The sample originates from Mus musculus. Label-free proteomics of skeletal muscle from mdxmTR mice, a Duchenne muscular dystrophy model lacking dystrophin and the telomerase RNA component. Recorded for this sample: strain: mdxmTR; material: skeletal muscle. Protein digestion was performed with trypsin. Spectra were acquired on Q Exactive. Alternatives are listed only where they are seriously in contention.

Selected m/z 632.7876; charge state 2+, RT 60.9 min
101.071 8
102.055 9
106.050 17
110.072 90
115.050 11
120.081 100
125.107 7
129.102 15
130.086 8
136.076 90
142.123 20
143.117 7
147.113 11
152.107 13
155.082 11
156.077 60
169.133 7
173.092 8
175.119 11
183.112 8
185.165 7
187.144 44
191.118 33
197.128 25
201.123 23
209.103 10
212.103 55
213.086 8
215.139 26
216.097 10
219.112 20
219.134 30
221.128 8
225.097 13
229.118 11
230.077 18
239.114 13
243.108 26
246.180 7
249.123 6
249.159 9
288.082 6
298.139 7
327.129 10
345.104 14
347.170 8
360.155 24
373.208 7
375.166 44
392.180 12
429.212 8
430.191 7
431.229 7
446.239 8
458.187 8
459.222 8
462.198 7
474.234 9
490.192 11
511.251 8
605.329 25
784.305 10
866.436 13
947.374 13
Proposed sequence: GGDDLDPNYVLS (high, 99%)
Modifications: none
Molecular formula: C54H81N13O22
Mass error: -1.0 ppm
Intensity explained: 20%
Cleavages seen: 8 of 11
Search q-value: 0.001
Termini: one end was not made by the enzyme
Explained peaks:
106.050	y1
219.134	y2
115.050	b2
230.077	b3
345.104	b4
458.187	b5
784.305	b8
947.374	b9
201.123	y2-H2O
430.191	a5
136.076	imm Y